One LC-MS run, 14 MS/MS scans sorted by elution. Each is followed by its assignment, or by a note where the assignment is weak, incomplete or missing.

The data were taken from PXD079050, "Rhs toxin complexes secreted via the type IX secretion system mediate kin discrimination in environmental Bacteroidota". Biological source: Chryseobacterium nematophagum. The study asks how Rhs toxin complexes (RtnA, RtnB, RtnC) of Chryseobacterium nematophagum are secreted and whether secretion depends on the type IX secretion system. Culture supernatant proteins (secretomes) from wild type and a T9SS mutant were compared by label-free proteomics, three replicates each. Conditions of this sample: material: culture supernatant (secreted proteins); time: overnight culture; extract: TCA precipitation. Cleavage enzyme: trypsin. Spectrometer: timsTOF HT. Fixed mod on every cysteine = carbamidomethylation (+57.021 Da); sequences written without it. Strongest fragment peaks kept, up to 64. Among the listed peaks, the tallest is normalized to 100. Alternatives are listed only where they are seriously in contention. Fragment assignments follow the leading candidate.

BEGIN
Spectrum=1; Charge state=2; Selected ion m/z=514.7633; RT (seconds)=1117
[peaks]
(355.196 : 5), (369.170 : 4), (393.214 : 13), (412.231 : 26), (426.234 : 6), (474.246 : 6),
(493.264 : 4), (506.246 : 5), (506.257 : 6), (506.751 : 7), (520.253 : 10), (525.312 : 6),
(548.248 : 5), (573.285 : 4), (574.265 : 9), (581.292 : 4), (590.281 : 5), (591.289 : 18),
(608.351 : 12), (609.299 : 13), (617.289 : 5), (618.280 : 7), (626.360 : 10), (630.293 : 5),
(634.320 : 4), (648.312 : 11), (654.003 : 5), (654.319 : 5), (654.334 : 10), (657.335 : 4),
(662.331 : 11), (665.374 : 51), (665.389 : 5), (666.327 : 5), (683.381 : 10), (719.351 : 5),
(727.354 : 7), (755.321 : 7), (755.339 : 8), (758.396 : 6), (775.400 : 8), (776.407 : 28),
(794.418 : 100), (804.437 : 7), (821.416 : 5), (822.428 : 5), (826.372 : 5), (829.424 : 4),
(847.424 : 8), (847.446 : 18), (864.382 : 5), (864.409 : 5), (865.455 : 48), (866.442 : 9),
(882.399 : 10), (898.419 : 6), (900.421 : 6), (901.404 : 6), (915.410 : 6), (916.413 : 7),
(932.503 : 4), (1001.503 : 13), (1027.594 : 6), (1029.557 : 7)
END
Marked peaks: {"y4": 412.231, "y5 +I": 525.312, "y6 +T[-18.0106]": 608.351, "y7 +G": 665.374, "y8 +E": 794.418, "y9 +A": 865.455, "b6": 617.289, "b9 +HAG": 882.399, "y8-H2O": 776.407, "y9-H2O": 847.446, "b9-H2O": 864.409, "prec-NH3^2": 506.246}
Shortlist:
* YAEGT[-18.0106]IHAGK	uncertain, 55%
* YAE[-18.0106]GTIHAGK	outside chance, 30%

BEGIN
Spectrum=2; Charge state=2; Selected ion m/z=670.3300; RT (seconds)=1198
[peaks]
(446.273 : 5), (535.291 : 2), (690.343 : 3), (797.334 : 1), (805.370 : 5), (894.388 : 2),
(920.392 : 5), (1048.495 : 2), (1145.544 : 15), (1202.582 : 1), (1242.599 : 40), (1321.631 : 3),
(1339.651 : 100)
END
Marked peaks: no assignments
Shortlist: no reliable match

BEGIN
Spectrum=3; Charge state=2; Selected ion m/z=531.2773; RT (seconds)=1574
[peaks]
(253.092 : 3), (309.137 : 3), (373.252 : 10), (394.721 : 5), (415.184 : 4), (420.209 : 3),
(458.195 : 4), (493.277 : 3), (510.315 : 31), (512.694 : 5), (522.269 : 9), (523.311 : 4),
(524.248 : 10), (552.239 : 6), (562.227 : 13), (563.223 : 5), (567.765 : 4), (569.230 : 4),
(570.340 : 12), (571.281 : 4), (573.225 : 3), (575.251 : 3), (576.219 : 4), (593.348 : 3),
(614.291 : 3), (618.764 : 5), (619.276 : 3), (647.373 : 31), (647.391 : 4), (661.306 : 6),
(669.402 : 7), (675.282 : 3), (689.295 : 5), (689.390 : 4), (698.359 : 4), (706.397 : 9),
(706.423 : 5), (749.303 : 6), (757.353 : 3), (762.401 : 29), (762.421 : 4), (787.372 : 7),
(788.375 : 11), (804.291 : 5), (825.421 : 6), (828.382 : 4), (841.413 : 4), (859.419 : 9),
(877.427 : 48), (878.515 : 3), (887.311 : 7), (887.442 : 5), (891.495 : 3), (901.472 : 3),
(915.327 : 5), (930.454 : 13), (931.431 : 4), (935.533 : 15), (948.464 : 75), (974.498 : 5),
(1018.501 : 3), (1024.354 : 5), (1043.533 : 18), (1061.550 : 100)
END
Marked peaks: {"y3 +VVR": 373.252, "y4 +H": 510.315, "y5 +H": 647.373, "y6 +D": 762.401, "y7 +D": 877.427, "y8 +A": 948.464, "b4": 415.184, "b5 +H": 552.239, "b6 +H": 689.295, "b7 +V": 788.375, "b8 +V": 887.442, "y7-H2O": 859.419, "y8-H2O": 930.454, "y8-NH3": 931.431, "a5": 524.248, "a6": 661.306, "prec-H2O^2": 522.269, "prec": 1061.550, "internal DH": 253.092}
Shortlist:
* IADDHHVVR	secure, 99%

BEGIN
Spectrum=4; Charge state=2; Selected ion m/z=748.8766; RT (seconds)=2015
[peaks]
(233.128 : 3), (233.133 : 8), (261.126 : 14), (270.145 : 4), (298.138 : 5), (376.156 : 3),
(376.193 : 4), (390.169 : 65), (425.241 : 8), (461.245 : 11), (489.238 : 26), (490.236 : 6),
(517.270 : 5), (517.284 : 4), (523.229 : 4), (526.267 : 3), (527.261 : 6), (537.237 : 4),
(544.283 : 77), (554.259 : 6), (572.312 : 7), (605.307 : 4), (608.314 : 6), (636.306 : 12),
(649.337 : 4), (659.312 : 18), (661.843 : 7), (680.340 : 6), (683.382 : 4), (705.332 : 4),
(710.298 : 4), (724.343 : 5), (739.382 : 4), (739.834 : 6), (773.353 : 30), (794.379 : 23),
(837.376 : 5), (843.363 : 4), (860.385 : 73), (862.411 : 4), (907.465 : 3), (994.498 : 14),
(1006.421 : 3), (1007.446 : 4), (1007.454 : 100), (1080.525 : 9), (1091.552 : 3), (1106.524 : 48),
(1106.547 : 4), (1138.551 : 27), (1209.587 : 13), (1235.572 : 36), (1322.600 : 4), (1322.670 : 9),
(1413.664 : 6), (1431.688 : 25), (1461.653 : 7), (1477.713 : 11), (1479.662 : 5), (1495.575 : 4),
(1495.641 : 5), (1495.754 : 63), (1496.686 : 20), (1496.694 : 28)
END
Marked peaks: {"y4": 517.270, "y5 +Y": 680.340, "y6 +N": 794.379, "y7 +I": 907.465, "y8 +S": 994.498, "y10 +GS": 1138.551, "y11 +A": 1209.587, "y12 +L": 1322.670, "y12^2": 661.843, "y8-NH3^2": 489.238, "b3-H2O": 270.145}
Shortlist:
* SSLAGSSINYNIN[+0.9840]R	uncertain, 50%
* SSLAGSSINYN[+0.9840]INR	uncertain, 45%

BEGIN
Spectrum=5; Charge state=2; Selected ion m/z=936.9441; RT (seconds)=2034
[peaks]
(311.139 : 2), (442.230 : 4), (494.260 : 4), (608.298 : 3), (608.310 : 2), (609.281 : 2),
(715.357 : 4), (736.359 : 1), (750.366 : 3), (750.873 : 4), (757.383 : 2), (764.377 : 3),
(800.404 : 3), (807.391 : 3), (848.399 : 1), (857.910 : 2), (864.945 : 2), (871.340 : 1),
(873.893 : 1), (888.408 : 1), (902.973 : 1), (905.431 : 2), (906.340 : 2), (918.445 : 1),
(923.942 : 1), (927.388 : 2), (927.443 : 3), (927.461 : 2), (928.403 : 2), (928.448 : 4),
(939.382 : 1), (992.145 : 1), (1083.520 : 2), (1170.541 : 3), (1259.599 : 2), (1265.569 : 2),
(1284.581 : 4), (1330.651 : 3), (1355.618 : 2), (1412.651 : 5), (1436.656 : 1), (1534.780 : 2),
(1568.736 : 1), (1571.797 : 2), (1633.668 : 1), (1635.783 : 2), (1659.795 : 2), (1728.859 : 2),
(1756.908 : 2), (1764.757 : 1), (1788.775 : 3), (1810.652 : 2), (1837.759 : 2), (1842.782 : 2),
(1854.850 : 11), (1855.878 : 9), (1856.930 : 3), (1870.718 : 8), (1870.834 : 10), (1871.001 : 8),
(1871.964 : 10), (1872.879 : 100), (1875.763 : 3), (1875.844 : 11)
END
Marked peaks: {"y4": 494.260, "y5 +N": 608.298, "y6 +Q": 736.359, "y7 +A": 807.391, "y9 +FE": 1083.520, "y10 +S": 1170.541, "y11 +N": 1284.581, "y12 +A": 1355.618, "y13 +G": 1412.651, "y16-H2O^2": 848.399, "b5-H2O": 442.230, "prec-H2O^2": 927.443}
Shortlist:
* SATSIGANSFEAQNPYSK with an M+1 precursor	probable, 90%

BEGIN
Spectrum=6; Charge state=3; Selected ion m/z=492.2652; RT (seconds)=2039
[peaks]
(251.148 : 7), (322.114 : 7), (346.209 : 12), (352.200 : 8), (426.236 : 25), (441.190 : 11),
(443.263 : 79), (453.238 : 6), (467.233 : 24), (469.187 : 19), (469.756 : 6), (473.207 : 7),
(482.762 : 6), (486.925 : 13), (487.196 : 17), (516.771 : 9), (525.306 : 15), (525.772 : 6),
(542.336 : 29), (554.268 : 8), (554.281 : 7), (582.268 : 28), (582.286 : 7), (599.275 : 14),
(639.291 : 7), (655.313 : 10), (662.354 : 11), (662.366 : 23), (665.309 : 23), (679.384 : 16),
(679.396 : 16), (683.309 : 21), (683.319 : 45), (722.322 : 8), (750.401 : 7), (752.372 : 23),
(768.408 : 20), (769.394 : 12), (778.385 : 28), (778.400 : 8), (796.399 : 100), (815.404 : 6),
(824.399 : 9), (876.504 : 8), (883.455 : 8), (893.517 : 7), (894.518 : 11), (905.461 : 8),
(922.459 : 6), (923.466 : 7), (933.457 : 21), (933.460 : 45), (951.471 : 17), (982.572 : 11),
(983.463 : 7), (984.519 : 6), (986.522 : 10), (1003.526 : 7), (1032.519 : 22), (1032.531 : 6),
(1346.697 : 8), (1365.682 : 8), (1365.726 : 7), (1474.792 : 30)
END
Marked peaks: {"y3 +AQK": 346.209, "y4 +P": 443.263, "y5 +V": 542.336, "y6 +H": 679.384, "y8 +TL": 893.517, "b3 +HS[-18.0106]D": 322.114, "b4 +F": 469.187, "b5 +I": 582.268, "b6 +T": 683.319, "b7 +L": 796.399, "b8 +H": 933.457, "b8^2": 467.233, "b9 +V": 1032.531, "b9^2": 516.771, "y4-NH3": 426.236, "y5-NH3": 525.306, "y6-NH3": 662.366, "y8-NH3": 876.504, "b6-H2O": 665.309, "b7-H2O": 778.385, "a4": 441.190, "a7": 768.408, "a8": 905.461, "prec": 1474.792, "internal LH": 251.148, "internal TLH": 352.200}
Shortlist:
* HS[-18.0106]DFITLHVPAQK	outside chance, 35%
* HSD[-18.0106]FITLHVPAQK	outside chance, 30%
* HSDFIT[-18.0106]LHVPAQK	outside chance, 10%

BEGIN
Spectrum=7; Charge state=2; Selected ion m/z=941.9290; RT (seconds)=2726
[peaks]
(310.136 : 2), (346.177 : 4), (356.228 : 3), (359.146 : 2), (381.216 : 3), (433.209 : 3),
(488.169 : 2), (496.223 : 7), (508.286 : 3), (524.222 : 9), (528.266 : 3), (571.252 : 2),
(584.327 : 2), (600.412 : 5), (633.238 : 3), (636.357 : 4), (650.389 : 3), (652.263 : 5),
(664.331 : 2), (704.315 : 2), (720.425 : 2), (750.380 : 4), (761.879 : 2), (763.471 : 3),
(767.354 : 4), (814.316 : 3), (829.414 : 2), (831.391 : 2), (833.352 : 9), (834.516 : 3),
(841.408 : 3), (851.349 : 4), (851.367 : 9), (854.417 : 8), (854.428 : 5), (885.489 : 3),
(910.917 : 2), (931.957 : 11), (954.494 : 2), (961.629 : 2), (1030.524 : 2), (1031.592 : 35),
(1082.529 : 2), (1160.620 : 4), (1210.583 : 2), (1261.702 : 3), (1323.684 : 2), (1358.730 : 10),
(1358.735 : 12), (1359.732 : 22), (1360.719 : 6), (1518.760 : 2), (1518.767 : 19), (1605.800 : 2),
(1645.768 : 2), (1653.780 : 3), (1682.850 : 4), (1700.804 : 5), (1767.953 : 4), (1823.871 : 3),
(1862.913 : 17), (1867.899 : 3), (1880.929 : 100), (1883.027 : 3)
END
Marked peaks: {"y4": 508.286, "y7 +SMQ": 854.417, "y9 +EV": 1082.529, "y10 +Q": 1210.583}
Shortlist:
* IDVDN[+0.9840]N[+0.9840]QEVSMQYGIR	uncertain, 50%
* IDVDN[+0.9840]NQEVSMQYGIR with an M+1 precursor	outside chance, 5%

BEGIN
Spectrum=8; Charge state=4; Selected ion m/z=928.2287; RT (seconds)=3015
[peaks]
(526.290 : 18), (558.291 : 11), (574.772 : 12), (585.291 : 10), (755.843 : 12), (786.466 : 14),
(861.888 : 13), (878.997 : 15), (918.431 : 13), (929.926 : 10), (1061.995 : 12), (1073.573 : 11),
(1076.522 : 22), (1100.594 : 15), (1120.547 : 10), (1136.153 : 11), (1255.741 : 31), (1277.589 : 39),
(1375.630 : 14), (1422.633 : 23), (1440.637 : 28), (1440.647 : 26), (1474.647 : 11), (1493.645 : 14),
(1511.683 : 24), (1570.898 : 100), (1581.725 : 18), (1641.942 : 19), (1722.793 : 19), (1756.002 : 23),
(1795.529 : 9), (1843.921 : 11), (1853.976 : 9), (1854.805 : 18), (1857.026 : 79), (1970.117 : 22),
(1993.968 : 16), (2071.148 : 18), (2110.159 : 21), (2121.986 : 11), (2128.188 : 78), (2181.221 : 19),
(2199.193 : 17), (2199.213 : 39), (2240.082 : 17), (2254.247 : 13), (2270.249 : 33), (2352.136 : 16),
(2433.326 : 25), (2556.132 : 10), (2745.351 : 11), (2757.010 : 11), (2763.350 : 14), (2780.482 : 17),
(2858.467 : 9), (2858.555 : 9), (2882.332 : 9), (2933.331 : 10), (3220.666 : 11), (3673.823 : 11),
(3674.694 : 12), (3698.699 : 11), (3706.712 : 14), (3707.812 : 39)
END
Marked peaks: {"y11": 1255.741, "y14 +PFA": 1570.898, "y15 +A": 1641.942, "y16 +N": 1756.002, "y17 +T": 1857.026, "y18 +L": 1970.117, "y19 +T": 2071.148, "y20 +G": 2128.188, "y21 +A": 2199.213, "y22 +A": 2270.249, "y23 +Y": 2433.326, "y30": 3220.666, "b11": 1277.589, "b12 +Y": 1440.637, "b13 +A": 1511.683, "y20-H2O": 2110.159, "y21-H2O": 2181.221, "b12-H2O": 1422.633, "b13-H2O": 1493.645, "b16-H2O": 1722.793, "b20-H2O": 2121.986}
Shortlist:
* QLTFNTQSNNQ[+0.9840]YAAGTLTNAPFAPIALTDKDKVR	outside chance, 25%
* QLTFNTQSNNQYAAGTLTNAPFAPIALTDKDKVR with an M+1 precursor	outside chance, 25%
* Q[+0.9840]LTFNTQSNNQYAAGTLTNAPFAPIALTDKDKVR	outside chance, 10%
* QLTFNTQ[+0.9840]SNNQYAAGTLTNAPFAPIALTDKDKVR	outside chance, 5%

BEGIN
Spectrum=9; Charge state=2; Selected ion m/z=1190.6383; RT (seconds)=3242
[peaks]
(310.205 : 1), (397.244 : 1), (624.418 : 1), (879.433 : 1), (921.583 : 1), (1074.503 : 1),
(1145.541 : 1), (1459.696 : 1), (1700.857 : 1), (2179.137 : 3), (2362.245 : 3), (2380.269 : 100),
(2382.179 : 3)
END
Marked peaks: {"y9": 1074.503, "y10 +A": 1145.541, "y14": 1459.696, "y16 +QI": 1700.857, "y17^2 +G": 879.433, "b4": 397.244, "b9": 921.583, "prec": 2380.269}
Shortlist:
* LSPVLLGQIAATAAHQ[+0.9840]NDGAYIR	uncertain, 50%
* LSPVLLGQIAATAAHQN[+0.9840]DGAYIR	outside chance, 35%

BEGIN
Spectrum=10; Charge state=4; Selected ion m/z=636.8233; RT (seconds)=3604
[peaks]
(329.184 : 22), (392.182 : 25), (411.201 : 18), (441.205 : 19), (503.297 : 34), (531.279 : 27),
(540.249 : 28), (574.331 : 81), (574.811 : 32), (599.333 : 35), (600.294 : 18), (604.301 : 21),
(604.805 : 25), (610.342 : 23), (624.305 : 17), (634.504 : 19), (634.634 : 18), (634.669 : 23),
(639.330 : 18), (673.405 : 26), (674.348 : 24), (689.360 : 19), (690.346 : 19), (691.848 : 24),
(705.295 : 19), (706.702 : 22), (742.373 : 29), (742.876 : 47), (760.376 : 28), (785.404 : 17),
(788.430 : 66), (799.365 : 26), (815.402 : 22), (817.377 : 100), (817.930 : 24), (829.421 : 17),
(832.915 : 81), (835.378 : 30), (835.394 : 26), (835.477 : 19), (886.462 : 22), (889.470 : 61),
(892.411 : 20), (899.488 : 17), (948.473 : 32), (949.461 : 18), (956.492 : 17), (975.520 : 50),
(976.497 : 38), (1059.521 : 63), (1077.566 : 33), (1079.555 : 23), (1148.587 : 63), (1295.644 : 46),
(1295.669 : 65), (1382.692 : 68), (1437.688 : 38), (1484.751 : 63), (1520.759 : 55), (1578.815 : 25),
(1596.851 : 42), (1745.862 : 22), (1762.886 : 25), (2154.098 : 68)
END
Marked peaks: {"y4": 503.297, "y5 +A": 574.331, "y6 +V": 673.405, "y7 +D": 788.430, "y8 +T": 889.470, "y9 +S": 976.497, "y10 +T": 1077.566, "y11 +A": 1148.587, "y12 +F": 1295.669, "y13 +S": 1382.692, "y13^2": 691.848, "y14^2 +T": 742.373, "y15 +L": 1596.851, "b3 +IYD": 392.182, "b8": 835.378, "b9 +L": 948.473, "y12-H2O^2": 639.330, "y15-H2O": 1578.815, "y19-NH3^2": 975.520, "b8-H2O": 817.377, "internal EAK": 329.184, "y14^2 iso1": 742.876}
Shortlist:
* IYDAN[+0.9840]GLSLLTSFATSTDVAEAKR	probable, 90%

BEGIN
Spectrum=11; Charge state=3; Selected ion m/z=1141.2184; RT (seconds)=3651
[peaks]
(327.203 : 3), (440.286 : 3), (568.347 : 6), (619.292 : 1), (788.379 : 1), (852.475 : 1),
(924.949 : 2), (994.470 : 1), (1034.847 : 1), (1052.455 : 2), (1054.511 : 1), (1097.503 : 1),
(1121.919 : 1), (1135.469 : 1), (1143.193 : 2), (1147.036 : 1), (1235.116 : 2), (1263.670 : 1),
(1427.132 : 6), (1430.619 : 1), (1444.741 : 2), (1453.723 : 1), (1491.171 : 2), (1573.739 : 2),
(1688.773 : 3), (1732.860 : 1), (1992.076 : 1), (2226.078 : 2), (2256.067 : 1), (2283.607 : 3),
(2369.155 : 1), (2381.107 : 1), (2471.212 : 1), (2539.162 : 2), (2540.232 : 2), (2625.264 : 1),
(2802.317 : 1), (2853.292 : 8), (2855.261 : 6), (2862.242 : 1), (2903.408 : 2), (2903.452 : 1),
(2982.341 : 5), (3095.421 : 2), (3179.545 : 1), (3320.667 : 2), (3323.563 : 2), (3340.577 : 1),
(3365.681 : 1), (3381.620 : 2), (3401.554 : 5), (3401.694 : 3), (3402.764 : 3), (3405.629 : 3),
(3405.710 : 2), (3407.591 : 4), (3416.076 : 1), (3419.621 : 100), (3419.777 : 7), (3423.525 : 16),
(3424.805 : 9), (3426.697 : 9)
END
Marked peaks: {"y5": 619.292, "y13": 1573.739, "y14 +D": 1688.773, "y23": 2539.162, "y26 +PGC": 2853.292, "y26^2": 1427.132, "y27^2 +Q": 1491.171, "b3 +VNI": 327.203, "b4 +L": 440.286, "b5 +Q": 568.347, "b17": 1732.860, "b20^2 +DPY": 1054.511, "b23^2 +FLT": 1235.116, "b24 +A": 2540.232, "b26 +DF": 2802.317}
Shortlist:
* VNILQPGCGVGGHCIAVDPYFLTADFPMESR with an M+1 precursor	probable, 90%

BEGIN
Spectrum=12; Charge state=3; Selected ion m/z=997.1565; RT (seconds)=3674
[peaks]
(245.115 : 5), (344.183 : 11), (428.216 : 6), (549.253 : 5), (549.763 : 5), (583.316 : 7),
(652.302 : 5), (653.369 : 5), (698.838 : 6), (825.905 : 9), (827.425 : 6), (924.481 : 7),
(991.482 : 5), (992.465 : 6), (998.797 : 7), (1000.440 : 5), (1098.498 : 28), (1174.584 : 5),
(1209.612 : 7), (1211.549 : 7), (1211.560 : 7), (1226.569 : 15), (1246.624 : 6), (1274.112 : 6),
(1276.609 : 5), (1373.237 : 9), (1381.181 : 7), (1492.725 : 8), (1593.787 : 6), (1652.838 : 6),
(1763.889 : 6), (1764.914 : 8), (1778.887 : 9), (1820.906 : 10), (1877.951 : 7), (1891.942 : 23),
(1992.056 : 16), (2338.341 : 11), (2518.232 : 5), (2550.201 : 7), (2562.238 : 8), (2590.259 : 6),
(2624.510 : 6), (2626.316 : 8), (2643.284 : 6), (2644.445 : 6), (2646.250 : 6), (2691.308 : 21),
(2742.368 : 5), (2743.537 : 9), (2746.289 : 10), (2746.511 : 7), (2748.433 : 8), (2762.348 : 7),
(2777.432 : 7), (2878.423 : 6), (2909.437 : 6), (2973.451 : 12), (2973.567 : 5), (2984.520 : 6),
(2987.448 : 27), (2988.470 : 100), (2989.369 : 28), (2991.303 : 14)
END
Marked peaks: {"y5": 652.302, "y8 +PYW": 1098.498, "y8^2": 549.763, "y10 +GA": 1226.569, "y12^2 +GL": 698.838, "y16": 1778.887, "y17 +V": 1877.951, "b11": 1211.560, "b14 +PAL": 1492.725, "b15 +T": 1593.787, "b16^2 +G": 825.905, "b17 +L": 1763.889, "b18 +G": 1820.906, "b19 +A": 1891.942, "prec-NH3^3": 991.482}
Shortlist:
* TEKDN[+0.9840]GGVYFVPALTGLGAPYWDQYAR	favoured, 75%

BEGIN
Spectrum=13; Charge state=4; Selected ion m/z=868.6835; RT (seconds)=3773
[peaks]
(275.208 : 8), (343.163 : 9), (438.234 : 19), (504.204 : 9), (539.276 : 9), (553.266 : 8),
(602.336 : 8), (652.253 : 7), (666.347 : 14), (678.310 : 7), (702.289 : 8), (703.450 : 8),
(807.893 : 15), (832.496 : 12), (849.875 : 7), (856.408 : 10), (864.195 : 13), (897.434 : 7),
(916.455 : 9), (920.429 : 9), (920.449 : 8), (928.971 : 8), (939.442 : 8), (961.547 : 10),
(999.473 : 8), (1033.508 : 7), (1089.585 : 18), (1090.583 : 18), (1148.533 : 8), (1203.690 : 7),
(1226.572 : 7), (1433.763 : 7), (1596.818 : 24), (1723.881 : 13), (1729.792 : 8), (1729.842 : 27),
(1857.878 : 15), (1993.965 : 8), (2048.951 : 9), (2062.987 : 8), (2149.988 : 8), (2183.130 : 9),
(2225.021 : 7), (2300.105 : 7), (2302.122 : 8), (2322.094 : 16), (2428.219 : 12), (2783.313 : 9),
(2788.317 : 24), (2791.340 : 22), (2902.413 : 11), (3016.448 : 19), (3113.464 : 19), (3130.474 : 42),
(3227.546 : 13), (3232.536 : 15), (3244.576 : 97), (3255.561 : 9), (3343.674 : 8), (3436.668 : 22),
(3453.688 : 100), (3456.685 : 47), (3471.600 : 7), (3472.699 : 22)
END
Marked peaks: {"y2 +KK": 275.208, "y6": 703.450, "y7 +E": 832.496, "y8 +E": 961.547, "y9 +Q[+0.9840]": 1090.583, "y10^2 +L": 602.336, "y12 +ET": 1433.763, "y13 +Y": 1596.818, "y19": 2300.105, "y20 +K": 2428.219, "y24": 2902.413, "y25 +N": 3016.448, "y27 +LD": 3244.576, "y28 +V": 3343.674, "y26-H2O": 3113.464, "y27-NH3": 3227.546, "b4-H2O": 438.234, "b5-NH3": 553.266, "b6-NH3": 666.347, "b15-H2O": 1729.792, "b16-H2O": 1857.878, "b18-H2O": 2149.988, "internal LDN": 343.163}
Shortlist:
* QVLDNLTMEKSDLEMQYETLQ[+0.9840]EELMALKK	secure, 98%

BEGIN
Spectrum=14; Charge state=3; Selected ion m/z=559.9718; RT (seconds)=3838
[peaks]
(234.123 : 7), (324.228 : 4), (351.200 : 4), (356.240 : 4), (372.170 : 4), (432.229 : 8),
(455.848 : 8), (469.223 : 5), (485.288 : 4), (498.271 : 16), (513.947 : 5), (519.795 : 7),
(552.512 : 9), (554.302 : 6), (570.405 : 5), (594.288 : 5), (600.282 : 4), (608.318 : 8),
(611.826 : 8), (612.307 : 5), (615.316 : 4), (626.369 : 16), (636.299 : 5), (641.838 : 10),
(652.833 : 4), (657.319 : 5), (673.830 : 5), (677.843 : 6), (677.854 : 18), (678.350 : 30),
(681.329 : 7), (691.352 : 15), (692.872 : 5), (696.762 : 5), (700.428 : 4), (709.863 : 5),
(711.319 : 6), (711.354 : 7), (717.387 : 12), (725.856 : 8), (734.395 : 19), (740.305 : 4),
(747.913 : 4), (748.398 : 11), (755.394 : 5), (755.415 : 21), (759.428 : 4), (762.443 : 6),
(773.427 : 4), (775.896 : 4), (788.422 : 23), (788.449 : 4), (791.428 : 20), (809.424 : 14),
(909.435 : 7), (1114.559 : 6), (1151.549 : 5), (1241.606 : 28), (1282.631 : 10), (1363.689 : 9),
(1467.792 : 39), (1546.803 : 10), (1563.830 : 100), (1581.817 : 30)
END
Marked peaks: {"y3 +FGK": 351.200, "y4 +F": 498.271, "y5 +K": 626.369, "y6 +E": 755.415, "y10": 1241.606, "y11^2 +I": 677.843, "y12 +I": 1467.792, "y12^2": 734.395, "b3 +IPI": 324.228, "y10-H2O^2": 612.307, "y13-H2O": 1546.803, "prec-NH3^3": 554.302, "internal PIIQ[+0.9840]EE": 711.354}
Shortlist:
* IPIIQ[+0.9840]EEVEKFFGK	probable, 95%